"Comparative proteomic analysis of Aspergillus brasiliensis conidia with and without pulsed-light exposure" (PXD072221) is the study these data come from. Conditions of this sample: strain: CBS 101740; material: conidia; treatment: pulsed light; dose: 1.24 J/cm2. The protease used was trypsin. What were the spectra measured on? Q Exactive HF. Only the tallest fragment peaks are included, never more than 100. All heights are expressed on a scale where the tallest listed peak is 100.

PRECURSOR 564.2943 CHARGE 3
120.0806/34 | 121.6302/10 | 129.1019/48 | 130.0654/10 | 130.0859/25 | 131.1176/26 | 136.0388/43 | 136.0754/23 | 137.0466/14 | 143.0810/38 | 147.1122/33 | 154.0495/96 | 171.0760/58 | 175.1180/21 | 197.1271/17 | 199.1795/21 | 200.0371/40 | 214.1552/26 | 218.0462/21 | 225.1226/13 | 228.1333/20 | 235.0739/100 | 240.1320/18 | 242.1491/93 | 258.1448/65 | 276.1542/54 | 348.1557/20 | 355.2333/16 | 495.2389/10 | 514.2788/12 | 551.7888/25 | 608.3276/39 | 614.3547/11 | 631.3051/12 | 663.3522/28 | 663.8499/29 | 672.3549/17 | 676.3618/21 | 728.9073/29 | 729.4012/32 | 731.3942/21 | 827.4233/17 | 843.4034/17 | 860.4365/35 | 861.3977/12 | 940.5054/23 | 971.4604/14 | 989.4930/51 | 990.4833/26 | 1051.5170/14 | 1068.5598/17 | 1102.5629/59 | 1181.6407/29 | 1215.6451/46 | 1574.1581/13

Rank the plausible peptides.
SM[Oxidation]LQILEEIRADEK, probability 99%

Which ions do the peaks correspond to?
147.11 y1; 276.15 y2; 731.39 y6; 860.44 y7; 989.49 y8; 495.24 y8²⁺; 1102.56 y9; 551.79 y9²⁺; 1215.65 y10; 608.33 y10²⁺; 672.35 y11²⁺; 728.91 y12²⁺; 235.07 b2; 348.16 b3; 129.10 y1-H2O; 130.09 y1-NH3; 258.14 y2-H2O; 130.07 y2-NH3²⁺; 843.40 y7-NH3; 971.46 y8-H2O; 663.35 y11-H2O²⁺; 663.85 y11-NH3²⁺; 171.08 b2-CH4SO; 214.16 int LQ-CO; 242.15 int LQ; 355.23 int LQI

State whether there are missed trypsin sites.
Count: 1. Location: after R10.

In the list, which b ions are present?
b2 and b3.

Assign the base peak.
The m/z 235.0739 peak is b2, meaning the first 2 residues (SM), charge 1+.

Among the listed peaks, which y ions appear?
y1, y2, y6, y7, y8, y9, y10, y11 and y12.